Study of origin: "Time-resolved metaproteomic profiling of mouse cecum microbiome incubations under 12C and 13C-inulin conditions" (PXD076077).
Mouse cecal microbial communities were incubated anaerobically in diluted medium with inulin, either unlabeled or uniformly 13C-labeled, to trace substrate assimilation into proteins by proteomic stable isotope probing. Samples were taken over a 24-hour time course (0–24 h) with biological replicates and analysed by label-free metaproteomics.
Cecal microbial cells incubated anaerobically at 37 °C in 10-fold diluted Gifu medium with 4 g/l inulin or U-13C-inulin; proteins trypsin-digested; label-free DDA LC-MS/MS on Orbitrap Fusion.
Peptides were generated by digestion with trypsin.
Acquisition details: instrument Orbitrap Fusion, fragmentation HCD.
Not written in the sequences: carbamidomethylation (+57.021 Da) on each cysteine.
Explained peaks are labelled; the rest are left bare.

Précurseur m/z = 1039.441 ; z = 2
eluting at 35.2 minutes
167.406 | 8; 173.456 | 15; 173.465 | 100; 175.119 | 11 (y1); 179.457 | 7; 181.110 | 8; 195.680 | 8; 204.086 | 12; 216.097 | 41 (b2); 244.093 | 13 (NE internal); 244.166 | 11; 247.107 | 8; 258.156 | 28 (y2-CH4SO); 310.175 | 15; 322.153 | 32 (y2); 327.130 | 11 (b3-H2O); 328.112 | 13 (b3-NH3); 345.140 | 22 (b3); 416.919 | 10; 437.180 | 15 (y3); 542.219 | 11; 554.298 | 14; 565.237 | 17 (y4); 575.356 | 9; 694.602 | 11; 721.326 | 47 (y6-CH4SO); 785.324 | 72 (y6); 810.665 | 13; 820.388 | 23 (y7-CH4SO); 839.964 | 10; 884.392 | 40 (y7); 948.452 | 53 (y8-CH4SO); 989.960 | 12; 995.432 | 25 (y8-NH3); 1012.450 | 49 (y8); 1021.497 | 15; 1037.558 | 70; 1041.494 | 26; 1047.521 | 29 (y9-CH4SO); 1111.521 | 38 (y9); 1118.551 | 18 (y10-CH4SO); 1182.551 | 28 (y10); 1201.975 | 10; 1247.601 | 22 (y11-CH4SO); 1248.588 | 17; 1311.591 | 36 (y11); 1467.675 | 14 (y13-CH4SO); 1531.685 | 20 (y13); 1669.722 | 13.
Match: TNESDGYEAVQVGYQDM[+15.9949]R - 99%
PTMs: oxidation on M17; Backbone bonds with an ion: 13 of 17; Precursor neutral mass: 2076.867 Da; Residues the ladder does not order: T1-N2, S4-D5, G6-Y7, G13-Y14